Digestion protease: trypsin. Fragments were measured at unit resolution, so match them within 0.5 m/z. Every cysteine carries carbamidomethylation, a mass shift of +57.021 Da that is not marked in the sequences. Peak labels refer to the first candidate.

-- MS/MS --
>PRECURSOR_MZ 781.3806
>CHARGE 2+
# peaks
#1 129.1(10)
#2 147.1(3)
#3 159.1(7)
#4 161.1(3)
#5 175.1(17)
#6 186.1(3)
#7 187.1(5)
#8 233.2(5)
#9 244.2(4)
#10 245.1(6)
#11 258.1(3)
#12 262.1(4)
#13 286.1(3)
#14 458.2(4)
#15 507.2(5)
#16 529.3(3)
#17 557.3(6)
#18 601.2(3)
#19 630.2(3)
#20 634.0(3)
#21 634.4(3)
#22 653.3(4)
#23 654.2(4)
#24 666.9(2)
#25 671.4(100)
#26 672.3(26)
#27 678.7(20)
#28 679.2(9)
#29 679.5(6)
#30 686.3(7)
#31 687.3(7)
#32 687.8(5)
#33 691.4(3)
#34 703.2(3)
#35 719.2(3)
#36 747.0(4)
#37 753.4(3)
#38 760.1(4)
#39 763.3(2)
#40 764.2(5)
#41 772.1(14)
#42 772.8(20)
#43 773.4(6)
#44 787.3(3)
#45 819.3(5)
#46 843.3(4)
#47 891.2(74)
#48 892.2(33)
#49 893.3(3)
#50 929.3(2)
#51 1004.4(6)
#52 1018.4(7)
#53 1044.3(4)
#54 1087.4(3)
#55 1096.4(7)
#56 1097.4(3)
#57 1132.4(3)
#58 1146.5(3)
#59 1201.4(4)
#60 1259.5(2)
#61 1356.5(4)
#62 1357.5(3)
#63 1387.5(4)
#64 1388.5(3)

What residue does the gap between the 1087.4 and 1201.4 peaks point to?
With a residue mass of 114.0, asparagine (N) matches the gap of 114.0.

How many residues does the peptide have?
The peptide has 15 residues.

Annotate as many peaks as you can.
175.1 y1 +R | 262.1 y2 +S | 671.4 y6 | 843.3 y8 +GD | 286.1 b3 +GMP | 719.2 b7 | 891.2 b9 +GD | 1087.4 b11 +PV | 1201.4 b12 +N | 1387.5 b14 +VS | 244.2 y2-H2O | 245.1 y2-NH3 | 458.2 y4-NH3 | 653.3 y6-H2O | 1096.4 y11-NH3 | 1259.5 y12-NH3 | 161.1 a2 | 258.1 a3 | 678.7 y13-H2O 2+ or y13-NH3 2+ | 772.1 p-H2O 2+ | 672.3 y6 isotope | 892.2 b9 isotope | 1097.4 y11-NH3 isotope | 1388.5 b14 isotope

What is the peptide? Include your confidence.
GMPYGGRGDPVNVSR
Est. probability: 99%
Not ruled out: none

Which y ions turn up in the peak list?
y1, y2, y6 and y8.

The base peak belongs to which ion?
The peak at m/z 671.4 comes from y6, that is, the last 6 residues (PVNVSR), charge 1+.